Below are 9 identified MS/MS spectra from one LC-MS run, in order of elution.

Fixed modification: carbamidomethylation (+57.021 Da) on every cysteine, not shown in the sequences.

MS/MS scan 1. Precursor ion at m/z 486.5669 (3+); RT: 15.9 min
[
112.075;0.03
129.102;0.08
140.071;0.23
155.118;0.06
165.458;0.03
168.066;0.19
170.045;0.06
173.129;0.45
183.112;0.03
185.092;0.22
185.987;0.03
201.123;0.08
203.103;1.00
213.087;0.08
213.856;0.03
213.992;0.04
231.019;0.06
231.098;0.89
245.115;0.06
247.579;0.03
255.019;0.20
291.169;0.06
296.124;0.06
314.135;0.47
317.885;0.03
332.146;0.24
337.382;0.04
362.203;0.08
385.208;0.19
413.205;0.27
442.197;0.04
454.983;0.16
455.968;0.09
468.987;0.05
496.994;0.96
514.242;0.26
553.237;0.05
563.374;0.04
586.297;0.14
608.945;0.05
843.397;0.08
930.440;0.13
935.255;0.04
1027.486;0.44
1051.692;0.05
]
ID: TETVPSEQSHASGK - firm
Modified residues: none
Precursor mass error: -0.4 ppm
Protein's organism: Homo sapiens
Order taken from the database: T1-E2, E7-Q8, S9-H10, S12-K14
Peak assignments: y3 (291.17), y4 (362.20), y6 (586.30), y8 (843.40), y9 (930.44), y10 (1027.49), y10^2 (514.24), b2 (231.10), b3 (332.15), y1-18 (129.10), b2-18 (213.09), b3-18 (314.14), b4-18 (413.21), a2 (203.10), int TV-28 (173.13), int TV-18 (183.11), int PS (185.09), int TV (201.12), int TVPS (385.21), int PSEQ (442.20)

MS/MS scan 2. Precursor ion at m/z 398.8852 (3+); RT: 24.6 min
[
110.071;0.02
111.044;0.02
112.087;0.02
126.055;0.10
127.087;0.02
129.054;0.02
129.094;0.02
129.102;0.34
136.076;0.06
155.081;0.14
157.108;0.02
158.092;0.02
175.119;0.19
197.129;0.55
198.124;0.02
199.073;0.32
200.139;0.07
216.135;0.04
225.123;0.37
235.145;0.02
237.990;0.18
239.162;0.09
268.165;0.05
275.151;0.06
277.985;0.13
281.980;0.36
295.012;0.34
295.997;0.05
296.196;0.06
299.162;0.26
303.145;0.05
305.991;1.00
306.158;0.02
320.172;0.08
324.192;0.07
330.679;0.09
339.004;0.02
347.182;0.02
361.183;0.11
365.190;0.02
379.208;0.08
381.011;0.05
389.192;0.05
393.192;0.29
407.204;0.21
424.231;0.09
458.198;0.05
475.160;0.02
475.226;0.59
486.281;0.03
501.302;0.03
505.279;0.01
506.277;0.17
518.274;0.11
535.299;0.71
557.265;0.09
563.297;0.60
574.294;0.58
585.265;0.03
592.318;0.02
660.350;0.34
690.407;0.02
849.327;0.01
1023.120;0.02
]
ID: RYSKPGLSMR - firm
Modified residues: none
Precursor mass error: -0.1 ppm
Protein's organism: Homo sapiens
Order taken from the database: R1-Y2
Peak assignments: y1 (175.12), y2 (306.16), y3 (393.19), y4 (506.28), y5 (563.30), y6 (660.35), y6^2 (330.68), b2 (320.17), b3 (407.20), b4 (535.30), y1-18 (157.11), y1-17 (158.09), b2-17 (303.15), b3-18 (389.19), b4-17 (518.27), a3 (379.21), int PGL (268.17), Imm-R-17 (112.09), Imm-Y (136.08)

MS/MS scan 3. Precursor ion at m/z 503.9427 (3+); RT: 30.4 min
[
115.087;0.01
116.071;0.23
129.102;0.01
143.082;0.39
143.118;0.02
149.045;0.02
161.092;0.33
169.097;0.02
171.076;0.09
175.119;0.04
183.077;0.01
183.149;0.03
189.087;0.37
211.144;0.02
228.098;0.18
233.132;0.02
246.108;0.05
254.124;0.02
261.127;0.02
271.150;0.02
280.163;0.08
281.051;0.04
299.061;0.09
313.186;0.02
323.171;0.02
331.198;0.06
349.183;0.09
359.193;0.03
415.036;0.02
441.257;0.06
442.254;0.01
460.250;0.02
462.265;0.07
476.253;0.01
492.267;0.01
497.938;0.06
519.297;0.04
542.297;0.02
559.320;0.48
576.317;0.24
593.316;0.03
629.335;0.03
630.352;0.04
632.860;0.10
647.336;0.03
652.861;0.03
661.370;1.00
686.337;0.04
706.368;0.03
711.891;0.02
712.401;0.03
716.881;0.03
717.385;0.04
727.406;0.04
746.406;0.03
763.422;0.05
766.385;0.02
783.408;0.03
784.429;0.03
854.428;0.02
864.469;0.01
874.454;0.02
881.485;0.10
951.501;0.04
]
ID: STGLNRPGPAPLSSR - firm
Modified residues: none
Precursor mass error: +0.2 ppm
Protein's organism: Homo sapiens
Order taken from the database: none
Peak assignments: y1 (175.12), y3 (349.18), y4 (462.27), y5 (559.32), y5^2 (280.16), y6 (630.35), y7 (727.41), y8 (784.43), y9 (881.49), y10^2 (519.30), y11^2 (576.32), y12^2 (632.86), y13^2 (661.37), y14^2 (711.89), b2 (189.09), b3 (246.11), b4 (359.19), b6 (629.34), b8 (783.41), b10 (951.50), b10^2 (476.25), y5-17 (542.30), y13-17^2 (652.86), b2-18 (171.08), b3-18 (228.10), b8-17 (766.39), a2 (161.09), a4 (331.20), p-18^3 (497.94), int PA (169.10), int PL-28 (183.15), int PL (211.14), int NR (271.15), int PGPA (323.17), int GLNR (441.26)

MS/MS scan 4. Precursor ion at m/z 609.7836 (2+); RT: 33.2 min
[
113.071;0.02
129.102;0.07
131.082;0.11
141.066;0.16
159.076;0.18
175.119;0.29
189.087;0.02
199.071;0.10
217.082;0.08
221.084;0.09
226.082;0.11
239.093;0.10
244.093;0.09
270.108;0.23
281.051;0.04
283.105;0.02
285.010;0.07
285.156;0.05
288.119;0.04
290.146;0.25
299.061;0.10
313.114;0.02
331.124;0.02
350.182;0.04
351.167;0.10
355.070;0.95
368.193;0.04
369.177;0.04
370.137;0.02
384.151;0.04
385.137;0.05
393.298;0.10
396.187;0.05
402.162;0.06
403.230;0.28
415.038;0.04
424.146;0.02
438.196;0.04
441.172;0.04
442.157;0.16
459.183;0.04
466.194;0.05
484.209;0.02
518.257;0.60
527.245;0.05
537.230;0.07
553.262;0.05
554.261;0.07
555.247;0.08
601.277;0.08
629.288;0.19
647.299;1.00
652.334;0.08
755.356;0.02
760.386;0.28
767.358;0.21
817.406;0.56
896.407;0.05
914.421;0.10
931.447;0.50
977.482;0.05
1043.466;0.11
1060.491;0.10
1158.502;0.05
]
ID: ASENGLEDIDR - firm
Modified residues: none
Precursor mass error: +0.2 ppm
Protein's organism: Homo sapiens
Order taken from the database: A1-S2
Peak assignments: y1 (175.12), y2 (290.15), y3 (403.23), y4 (518.26), y5 (647.30), y6 (760.39), y7 (817.41), y8 (931.45), y9 (1060.49), b2 (159.08), b3 (288.12), b4 (402.16), b5 (459.18), y5-18 (629.29), y8-17 (914.42), y9-17 (1043.47), b2-18 (141.07), b3-18 (270.11), b4-18 (384.15), b4-17 (385.14), b5-18 (441.17), b5-17 (442.16), b6-18 (554.26), a2 (131.08), int SE-28 (189.09), int SE-18 (199.07), int SE (217.08), int EN-18 (226.08), int EN (244.09), int NGL (285.16), int SEN-18 (313.11), int SEN (331.12)

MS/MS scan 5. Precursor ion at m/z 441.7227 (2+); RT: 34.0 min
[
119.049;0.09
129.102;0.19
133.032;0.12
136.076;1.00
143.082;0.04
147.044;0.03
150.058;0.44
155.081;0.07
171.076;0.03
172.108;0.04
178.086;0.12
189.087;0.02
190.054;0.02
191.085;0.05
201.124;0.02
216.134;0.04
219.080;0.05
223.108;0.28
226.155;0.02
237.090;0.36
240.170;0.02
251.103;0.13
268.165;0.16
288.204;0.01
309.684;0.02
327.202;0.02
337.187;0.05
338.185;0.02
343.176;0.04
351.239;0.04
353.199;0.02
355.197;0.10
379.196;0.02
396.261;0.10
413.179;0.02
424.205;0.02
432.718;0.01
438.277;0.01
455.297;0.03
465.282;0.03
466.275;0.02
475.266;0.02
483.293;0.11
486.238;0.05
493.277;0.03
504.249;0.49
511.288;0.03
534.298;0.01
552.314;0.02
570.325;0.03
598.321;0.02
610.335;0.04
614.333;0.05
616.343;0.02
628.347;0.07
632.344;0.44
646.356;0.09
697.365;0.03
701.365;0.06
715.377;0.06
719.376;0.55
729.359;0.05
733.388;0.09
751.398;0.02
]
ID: YSKPGLSM - firm
Modified residues: none
Precursor mass error: -1.0 ppm
Protein's organism: Homo sapiens
Order taken from the database: P4-L6
Peak assignments: y1 (150.06), y2 (237.09), y5 (504.25), y6 (632.34), y7 (719.38), b2 (251.10), b3 (379.20), b6 (646.36), b7 (733.39), y2-18 (219.08), y5-18 (486.24), y6-18 (614.33), y7-18 (701.37), b6-18 (628.35), b7-18 (715.38), a2 (223.11), p-18^2 (432.72), int PG (155.08), int LS (201.12), int SK (216.13), int KP (226.16), int PGL (268.17), int PGLS (355.20), int KPGL (396.26), Imm-Y (136.08)

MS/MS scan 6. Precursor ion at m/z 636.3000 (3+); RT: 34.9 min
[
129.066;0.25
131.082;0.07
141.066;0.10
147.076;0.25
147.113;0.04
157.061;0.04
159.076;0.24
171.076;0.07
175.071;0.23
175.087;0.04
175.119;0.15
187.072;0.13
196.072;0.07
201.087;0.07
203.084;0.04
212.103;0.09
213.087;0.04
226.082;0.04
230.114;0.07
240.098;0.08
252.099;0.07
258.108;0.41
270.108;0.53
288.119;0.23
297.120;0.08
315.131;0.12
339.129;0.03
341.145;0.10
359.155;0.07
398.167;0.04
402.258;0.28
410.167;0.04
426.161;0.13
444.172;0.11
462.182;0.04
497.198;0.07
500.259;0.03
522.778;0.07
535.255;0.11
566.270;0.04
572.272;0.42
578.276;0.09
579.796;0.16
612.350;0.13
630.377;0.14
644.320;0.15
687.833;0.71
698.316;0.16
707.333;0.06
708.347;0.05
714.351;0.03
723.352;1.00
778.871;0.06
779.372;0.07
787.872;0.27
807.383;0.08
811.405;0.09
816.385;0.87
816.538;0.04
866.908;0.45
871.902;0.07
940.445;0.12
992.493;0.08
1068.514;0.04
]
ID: SSTGEASEN(deam)GLEDIDRIL - good
Modified residues: deamidation on N9
Precursor mass error: -1.1 ppm
Protein's organism: Homo sapiens
Order taken from the database: N9-L18
Peak assignments: y10^2 (579.80), y11^2 (644.32), y12^2 (687.83), y13^2 (723.35), y14^2 (787.87), y15^2 (816.39), y16^2 (866.91), y16^3 (578.28), b2 (175.07), b5 (462.18), y13-18^2 (714.35), y14-18^2 (778.87), y14-17^2 (779.37), y15-18^2 (807.38), b2-18 (157.06), b3-18 (258.11), b4-18 (315.13), b5-18 (444.17), a2 (147.08), int TG-28 (131.08), int TG-18 (141.07), int TG (159.08), int GE (187.07), int EA (201.09), int TGE-18 (270.11), int TGE (288.12), int TGEA (359.16)

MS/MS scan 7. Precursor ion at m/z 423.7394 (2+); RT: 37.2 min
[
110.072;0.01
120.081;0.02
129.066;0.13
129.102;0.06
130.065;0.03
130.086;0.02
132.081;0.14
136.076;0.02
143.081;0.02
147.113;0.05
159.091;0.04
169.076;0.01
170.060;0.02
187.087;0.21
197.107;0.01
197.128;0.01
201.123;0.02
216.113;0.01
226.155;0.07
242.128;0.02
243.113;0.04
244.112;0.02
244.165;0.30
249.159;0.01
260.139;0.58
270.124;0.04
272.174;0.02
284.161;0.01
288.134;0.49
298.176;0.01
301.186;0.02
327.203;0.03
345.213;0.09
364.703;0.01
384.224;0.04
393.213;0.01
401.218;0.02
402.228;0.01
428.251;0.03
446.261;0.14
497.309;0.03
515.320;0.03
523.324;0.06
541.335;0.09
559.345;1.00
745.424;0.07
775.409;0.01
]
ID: TWLTTPK - firm
Modified residues: none
Precursor mass error: -0.5 ppm
Protein's organism: Homo sapiens
Order taken from the database: none
Peak assignments: y1 (147.11), y2 (244.17), y3 (345.21), y4 (446.26), y5 (559.35), y6 (745.42), b2 (288.13), b3 (401.22), y1-18 (129.10), y1-17 (130.09), y2-18 (226.16), y3-18 (327.20), y4-18 (428.25), y5-18 (541.34), y6-17^2 (364.70), b2-18 (270.12), a2 (260.14), Imm-W (159.09)

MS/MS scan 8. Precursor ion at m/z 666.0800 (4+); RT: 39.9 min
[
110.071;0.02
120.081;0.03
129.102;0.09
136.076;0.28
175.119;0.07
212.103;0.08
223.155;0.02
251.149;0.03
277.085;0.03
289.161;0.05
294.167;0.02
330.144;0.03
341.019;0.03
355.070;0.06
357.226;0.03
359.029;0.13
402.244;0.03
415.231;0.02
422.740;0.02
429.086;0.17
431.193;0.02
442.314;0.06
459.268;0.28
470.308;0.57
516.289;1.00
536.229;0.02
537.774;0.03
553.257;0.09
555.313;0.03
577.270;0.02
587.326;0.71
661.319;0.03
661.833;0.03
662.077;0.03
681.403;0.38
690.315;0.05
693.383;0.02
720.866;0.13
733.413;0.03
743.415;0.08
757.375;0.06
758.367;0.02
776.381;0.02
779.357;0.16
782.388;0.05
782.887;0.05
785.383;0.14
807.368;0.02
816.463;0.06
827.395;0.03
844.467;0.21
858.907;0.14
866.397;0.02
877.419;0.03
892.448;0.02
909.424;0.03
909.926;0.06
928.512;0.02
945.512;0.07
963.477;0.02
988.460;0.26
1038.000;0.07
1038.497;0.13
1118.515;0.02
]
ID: RSLLPNYTM(ox)EGERPEEGVAGGLNR - firm
Modified residues: oxidation on M9
Precursor mass error: -2.5 ppm
Protein's organism: Homo sapiens
Order taken from the database: R1-L3, P5-N6, G11-R13, P14-E16
Peak assignments: y1 (175.12), y2 (289.16), y3 (402.24), y4 (459.27), y5 (516.29), y6 (587.33), y6^2 (294.17), y8 (743.42), y14^2 (720.87), y15^2 (785.38), y16^2 (858.91), y17^2 (909.42), b3 (357.23), b4 (470.31), b6 (681.40), b7 (844.47), b7^2 (422.74), b8 (945.51), b13^2 (782.39), b17^2 (988.46), b18^2 (1038.00), y15-18^2 (776.38), b9-18^2 (537.77), a4 (442.31), int PN (212.10), int M(ox)E (277.09), Imm-Y (136.08), b13^2 isotope (782.89), y17^2 isotope (909.93), b18^2 isotope (1038.50)

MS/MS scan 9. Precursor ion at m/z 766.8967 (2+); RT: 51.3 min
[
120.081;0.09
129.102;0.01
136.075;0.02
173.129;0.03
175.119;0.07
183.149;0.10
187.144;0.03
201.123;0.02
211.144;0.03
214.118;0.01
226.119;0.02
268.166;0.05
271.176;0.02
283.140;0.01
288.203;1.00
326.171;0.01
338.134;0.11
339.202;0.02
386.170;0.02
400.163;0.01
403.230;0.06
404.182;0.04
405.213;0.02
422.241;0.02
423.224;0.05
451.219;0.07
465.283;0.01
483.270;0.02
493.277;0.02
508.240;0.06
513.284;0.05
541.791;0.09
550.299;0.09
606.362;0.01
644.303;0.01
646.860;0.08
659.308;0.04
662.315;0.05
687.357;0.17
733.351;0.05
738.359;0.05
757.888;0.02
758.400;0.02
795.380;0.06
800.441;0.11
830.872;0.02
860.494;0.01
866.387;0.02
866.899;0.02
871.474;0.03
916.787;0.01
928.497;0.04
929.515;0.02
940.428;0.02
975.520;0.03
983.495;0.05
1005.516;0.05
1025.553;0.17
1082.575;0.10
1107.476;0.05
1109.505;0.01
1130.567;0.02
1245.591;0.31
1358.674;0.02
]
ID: (pyro)-QEPLGPGALHFDLR - firm
Modified residues: cyclisation to pyroglutamate on the N-terminus
Precursor mass error: +0.3 ppm
Protein's organism: Homo sapiens
Order taken from the database: Q1-E2
Peak assignments: y1 (175.12), y2 (288.20), y3 (403.23), y4 (550.30), y5 (687.36), y6 (800.44), y7 (871.47), y8 (928.50), y9 (1025.55), y9^2 (513.28), y10 (1082.58), y10^2 (541.79), y12^2 (646.86), b3 (338.13), b4 (451.22), b5 (508.24), b7 (662.32), b8 (733.35), b10 (983.50), b11 (1130.57), b12 (1245.59), b13 (1358.67), y2-17 (271.18), b7-18 (644.30), a4 (423.22), p-18^2 (757.89), int PL-28 (183.15), int PL (211.14), int PGA (226.12), int PLG (268.17), int GPGA (283.14), int PGAL (339.20), int HFD (400.16), int PLGPG (422.24), int PLGPGA (493.28), Imm-F (120.08)

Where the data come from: Species: Homo sapiens. MS/MS fragmentation: HCD.